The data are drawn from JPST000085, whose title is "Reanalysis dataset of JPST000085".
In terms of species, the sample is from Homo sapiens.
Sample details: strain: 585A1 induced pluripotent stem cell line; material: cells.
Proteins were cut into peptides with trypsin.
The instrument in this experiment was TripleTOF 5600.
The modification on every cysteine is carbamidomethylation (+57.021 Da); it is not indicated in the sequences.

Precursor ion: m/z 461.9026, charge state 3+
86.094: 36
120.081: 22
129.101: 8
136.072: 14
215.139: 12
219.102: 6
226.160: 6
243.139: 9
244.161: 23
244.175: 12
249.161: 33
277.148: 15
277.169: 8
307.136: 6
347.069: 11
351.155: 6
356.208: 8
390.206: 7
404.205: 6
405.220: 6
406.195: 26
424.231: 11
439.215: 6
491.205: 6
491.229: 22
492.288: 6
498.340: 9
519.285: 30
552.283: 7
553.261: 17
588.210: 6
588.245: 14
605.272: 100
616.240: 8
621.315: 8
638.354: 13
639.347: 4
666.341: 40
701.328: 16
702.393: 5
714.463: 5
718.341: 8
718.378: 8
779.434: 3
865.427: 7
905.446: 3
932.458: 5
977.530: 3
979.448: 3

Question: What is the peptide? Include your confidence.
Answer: YIELFLNSCPK
Reliability: 99%
Could also be: none close

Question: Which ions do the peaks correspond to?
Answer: 86.09 is imm L/I; 120.08 is imm F; 129.10 is y1-18; 244.16 is y2; 249.16 is a2; 406.20 is b3; 491.23 is y4; 519.29 is b4; 588.25 is y5-17; 605.27 is y5; 638.35 is a5; 666.34 is b5; 701.33 is y6-17; 779.43 is b6; 865.43 is y7

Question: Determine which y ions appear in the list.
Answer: y2, y4, y5 and y7.

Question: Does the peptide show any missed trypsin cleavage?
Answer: No, none.

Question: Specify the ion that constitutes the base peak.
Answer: m/z 605.272 is labelled y5, which refers to the last 5 residues (NSCPK), charge 1+.

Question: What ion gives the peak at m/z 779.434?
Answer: At m/z 779.434: b6, corresponding to the first 6 residues (YIELFL), charge 1+.